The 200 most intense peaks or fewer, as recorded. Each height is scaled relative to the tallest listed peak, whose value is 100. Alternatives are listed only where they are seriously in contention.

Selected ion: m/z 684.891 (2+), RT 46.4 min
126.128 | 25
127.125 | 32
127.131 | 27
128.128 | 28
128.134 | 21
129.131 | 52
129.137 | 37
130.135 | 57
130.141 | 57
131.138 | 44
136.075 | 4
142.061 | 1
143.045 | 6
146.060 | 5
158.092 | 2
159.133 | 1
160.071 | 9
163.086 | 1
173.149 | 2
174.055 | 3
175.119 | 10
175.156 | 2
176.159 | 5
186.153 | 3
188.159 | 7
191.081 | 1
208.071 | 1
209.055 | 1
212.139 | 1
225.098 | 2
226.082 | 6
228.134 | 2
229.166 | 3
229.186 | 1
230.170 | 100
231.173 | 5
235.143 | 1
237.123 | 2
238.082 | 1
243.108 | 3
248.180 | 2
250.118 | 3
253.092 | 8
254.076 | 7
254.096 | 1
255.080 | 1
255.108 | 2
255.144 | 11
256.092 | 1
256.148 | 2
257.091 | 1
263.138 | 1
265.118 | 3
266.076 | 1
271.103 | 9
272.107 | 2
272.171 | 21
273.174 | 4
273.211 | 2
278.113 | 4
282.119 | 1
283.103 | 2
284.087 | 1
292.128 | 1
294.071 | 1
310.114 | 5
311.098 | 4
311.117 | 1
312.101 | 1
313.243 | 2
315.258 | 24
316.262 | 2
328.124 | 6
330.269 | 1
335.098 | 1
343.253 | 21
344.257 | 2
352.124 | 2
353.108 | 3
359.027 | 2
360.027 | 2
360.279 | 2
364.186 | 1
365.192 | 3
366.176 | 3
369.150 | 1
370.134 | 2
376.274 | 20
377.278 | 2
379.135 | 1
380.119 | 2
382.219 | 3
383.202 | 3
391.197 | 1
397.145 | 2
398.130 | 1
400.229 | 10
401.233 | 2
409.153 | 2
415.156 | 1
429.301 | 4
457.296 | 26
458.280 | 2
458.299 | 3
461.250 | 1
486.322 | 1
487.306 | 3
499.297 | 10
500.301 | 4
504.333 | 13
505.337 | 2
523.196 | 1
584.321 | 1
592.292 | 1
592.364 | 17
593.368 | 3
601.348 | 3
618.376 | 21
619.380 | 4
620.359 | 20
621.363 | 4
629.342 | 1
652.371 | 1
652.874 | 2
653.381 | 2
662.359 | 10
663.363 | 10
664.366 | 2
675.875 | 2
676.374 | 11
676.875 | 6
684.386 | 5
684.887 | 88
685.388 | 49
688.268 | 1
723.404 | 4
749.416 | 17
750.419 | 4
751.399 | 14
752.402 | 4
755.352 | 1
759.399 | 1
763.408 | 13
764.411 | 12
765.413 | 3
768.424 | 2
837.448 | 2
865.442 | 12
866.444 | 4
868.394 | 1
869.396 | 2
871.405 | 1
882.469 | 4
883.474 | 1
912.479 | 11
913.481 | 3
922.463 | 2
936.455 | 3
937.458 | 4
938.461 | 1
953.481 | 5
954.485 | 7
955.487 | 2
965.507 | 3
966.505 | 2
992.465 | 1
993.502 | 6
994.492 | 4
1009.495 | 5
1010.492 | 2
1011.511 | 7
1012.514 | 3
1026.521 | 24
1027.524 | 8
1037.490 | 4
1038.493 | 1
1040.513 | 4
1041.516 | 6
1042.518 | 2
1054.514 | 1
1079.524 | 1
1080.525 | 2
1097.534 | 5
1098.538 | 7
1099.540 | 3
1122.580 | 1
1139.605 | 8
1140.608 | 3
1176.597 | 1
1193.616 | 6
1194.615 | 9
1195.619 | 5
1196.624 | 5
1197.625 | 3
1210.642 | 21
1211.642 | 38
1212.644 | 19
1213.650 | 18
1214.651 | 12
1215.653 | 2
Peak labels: 376.274: y1; 504.333: y2; 618.376: y3; 749.416: y4; 912.479: y5; 1026.521: y6; 343.253: b1; 457.296: b2; 620.359: b3; 751.399: b4; 865.442: b5; 993.502: b6; 486.322: y2-H2O; 487.306: y2-NH3; 601.348: y3-NH3; 1009.495: y6-NH3; 315.258: a1; 429.301: a2; 592.364: a3; 723.404: a4; 837.448: a5; 965.507: a6; 675.875: p-H2O++; 676.374: p-NH3++; 684.887: p++; 409.153: internal NYM; 523.196: internal NYMN; 136.075: imm(Y); 230.170: whole tag; 126.128: tag reporter; 127.125: tag reporter; 127.131: tag reporter; 128.128: tag reporter; 128.134: tag reporter; 129.131: tag reporter; 129.137: tag reporter; 130.135: tag reporter; 130.141: tag reporter; 131.138: tag reporter; 231.173: whole tag M+1; 316.262: a1 M+1; 344.257: b1 M+1; 377.278: y1 M+1; 458.299: b2 M+1; 505.337: y2 M+1; 593.368: a3 M+1; 619.380: y3 M+1; 621.363: b3 M+1; 676.875: p-NH3++ M+1; 685.388: p++ M+1; 750.419: y4 M+1; 752.402: b4 M+1; 866.444: b5 M+1; 913.481: y5 M+1; 966.505: a6 M+1; 1010.492: y6-NH3 M+1; 1027.524: y6 M+1
Hits: {"(tmt)-INYMNQK(tmt)": 0.99}
Chemical formula: C55[13C]8H103N13[15N]2O16S; Theoretical neutral mass: 1367.7637 Da; Share of listed intensity explained: 63%; Cleavages seen: 6 of 6; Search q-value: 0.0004; Organism: Drosophila melanogaster; Residues the ladder does not order: none

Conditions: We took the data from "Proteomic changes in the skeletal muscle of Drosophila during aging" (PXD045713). The biological source of the sample is Drosophila melanogaster. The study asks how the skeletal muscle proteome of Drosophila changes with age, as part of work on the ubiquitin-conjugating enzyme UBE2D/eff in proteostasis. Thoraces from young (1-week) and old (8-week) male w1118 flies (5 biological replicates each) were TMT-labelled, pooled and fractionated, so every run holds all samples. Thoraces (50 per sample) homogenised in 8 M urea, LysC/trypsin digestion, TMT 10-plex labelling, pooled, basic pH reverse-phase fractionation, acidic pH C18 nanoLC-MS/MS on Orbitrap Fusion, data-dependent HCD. Sample conditions: run type: fraction series; strain: w1118; material: thorax (skeletal muscle), male; mixed conditions: age 1 week and 8 weeks; fraction: 5. The peptides result from digestion with trypsin. How were the spectra acquired? On Orbitrap Fusion, using HCD.